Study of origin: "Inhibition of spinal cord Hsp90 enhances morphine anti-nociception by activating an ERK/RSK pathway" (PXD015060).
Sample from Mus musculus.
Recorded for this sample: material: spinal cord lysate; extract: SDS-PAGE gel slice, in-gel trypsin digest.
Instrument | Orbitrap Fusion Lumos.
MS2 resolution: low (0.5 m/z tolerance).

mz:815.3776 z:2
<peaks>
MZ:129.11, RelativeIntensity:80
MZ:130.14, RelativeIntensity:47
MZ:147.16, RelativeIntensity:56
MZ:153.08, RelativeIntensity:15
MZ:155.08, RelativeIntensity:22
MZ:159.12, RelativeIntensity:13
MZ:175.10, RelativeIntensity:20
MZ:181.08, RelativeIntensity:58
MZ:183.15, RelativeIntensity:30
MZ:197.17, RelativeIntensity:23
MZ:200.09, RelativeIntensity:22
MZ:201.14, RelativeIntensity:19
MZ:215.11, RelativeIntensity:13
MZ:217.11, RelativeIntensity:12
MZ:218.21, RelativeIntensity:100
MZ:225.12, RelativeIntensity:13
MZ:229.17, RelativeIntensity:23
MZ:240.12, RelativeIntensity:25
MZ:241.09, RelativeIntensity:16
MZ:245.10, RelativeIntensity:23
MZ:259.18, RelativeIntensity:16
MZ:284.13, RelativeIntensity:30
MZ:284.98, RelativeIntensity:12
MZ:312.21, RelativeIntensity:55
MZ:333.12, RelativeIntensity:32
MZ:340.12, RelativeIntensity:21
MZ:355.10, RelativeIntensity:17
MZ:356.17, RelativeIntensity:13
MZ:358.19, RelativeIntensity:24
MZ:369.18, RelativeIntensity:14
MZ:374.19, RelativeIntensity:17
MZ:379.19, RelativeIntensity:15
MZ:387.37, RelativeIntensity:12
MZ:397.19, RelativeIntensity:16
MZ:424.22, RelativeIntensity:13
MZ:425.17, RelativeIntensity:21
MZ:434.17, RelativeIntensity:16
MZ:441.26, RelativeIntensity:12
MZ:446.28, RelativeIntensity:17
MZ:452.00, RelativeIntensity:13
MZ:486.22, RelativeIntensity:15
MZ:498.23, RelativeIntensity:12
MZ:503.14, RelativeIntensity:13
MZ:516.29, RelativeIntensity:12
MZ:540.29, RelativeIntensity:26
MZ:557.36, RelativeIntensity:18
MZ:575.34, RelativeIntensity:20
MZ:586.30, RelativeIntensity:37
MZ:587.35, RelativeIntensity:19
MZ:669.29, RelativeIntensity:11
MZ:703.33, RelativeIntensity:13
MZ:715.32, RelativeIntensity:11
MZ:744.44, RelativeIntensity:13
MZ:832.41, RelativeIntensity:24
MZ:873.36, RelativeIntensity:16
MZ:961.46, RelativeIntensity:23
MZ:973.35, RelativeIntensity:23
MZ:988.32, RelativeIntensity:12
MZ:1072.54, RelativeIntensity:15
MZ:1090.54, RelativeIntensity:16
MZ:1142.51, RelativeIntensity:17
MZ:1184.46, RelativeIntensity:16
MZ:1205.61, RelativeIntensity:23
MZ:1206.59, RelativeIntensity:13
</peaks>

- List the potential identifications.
  [Ammonia-loss]-QAELDEEEKEIDAK
Confidence in the match: 0.99
Also possible: none

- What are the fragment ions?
  147.16 -> y1 +K; 218.21 -> y2 +A; 333.12 -> y3 +D; 446.28 -> y4 +I; 575.34 -> y5 +E; 703.33 -> y6 +K; 832.41 -> y7 +E; 961.46 -> y8 +E; 1090.54 -> y9 +E; 1205.61 -> y10 +D; 183.15 -> b2 +[Ammonia-loss]-QA; 312.21 -> b3 +E; 425.17 -> b4 +L; 540.29 -> b5 +D; 669.29 -> b6 +E; 1184.46 -> b10; 129.11 -> y1-H2O; 200.09 -> y2-H2O; 557.36 -> y5-H2O; 1072.54 -> y9-H2O; 155.08 -> a2; 284.13 -> a3; 397.19 -> a4; 1206.59 -> y10 iso1

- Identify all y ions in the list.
  y1, y2, y3, y4, y5, y6, y7, y8, y9 and y10.

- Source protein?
  Protein bassoon (Bsn, O88737), residues 2971 to 2984; number of other genes with the same peptide: 1.

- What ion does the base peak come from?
  m/z 218.21 is labelled y2, which refers to the last 2 residues (AK), charge 1+.